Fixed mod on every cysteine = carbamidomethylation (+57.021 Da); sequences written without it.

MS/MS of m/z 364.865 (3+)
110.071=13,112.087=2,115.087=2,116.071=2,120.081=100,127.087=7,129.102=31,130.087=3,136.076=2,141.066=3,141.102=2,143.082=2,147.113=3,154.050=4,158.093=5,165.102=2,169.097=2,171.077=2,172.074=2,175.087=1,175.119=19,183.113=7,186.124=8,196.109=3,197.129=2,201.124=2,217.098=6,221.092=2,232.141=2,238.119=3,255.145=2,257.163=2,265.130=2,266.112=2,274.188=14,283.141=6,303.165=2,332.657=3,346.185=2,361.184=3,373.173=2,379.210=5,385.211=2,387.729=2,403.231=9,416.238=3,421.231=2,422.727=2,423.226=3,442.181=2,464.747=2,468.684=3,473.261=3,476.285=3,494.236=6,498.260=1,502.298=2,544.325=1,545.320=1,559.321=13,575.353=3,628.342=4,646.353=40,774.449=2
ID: FNGKSGVEVR, 99%
Modifications: none
Monoisotopic mass: 1091.5724 Da
Intensity explained: 60%
Bond coverage: 9 of 9
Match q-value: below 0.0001
Protein: Laminin subunit alpha-3 (LAMA3, Q16787)
Residues: 2393-2402
Species: Homo sapiens
Measured neutral mass: 1091.573 Da
Assigned peaks:
110.071=13 <unknown>,112.087=2 <Imm-R-17>,115.087=2 <unknown>,116.071=2 <unknown>,120.081=100 <Imm-F>,127.087=7 <unknown>,129.102=31 <unknown>,130.087=3 <unknown>,136.076=2 <unknown>,141.066=3 <unknown>,141.102=2 <unknown>,143.082=2 <unknown>,147.113=3 <unknown>,154.050=4 <unknown>,158.093=5 <y(1)-17>,165.102=2 <unknown>,169.097=2 <unknown>,171.077=2 <unknown>,172.074=2 <int NG>,175.087=1 <unknown>,175.119=19 <y(1)>,183.113=7 <unknown>,186.124=8 <int GK>,196.109=3 <unknown>,197.129=2 <unknown>,201.124=2 <unknown>,217.098=6 <unknown>,221.092=2 <unknown>,232.141=2 <unknown>,238.119=3 <unknown>,255.145=2 <unknown>,257.163=2 <y(2)-17>,265.130=2 <unknown>,266.112=2 <unknown>,274.188=14 <y(2)>,283.141=6 <unknown>,303.165=2 <unknown>,332.657=3 <unknown>,346.185=2 <unknown>,361.184=3 <unknown>,373.173=2 <int SGVE>,379.210=5 <y(7)-17^2>,385.211=2 <int GVEV>,387.729=2 <y(7)^2>,403.231=9 <y(3)>,416.238=3 <y(8)^2>,421.231=2 <unknown>,422.727=2 <unknown>,423.226=3 <unknown>,442.181=2 <unknown>,464.747=2 <y(9)-17^2>,468.684=3 <unknown>,473.261=3 <y(9)^2>,476.285=3 <unknown>,494.236=6 <unknown>,498.260=1 <unknown>,502.298=2 <y(4)>,544.325=1 <unknown>,545.320=1 <unknown>,559.321=13 <y(5)>,575.353=3 <unknown>,628.342=4 <y(6)-18>,646.353=40 <y(6)>,774.449=2 <y(7)>

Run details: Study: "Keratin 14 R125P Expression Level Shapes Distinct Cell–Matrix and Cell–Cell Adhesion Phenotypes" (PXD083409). Origin (species): Homo sapiens. Sample details: material: integrin adhesion complexes from keratinocytes; time: 72 h culture; extract: DTBP-crosslinked integrin adhesion complex isolation, in-gel trypsin digestion. Digestion of the proteins employed trypsin. Tandem mass spectra were obtained on Q Exactive HF.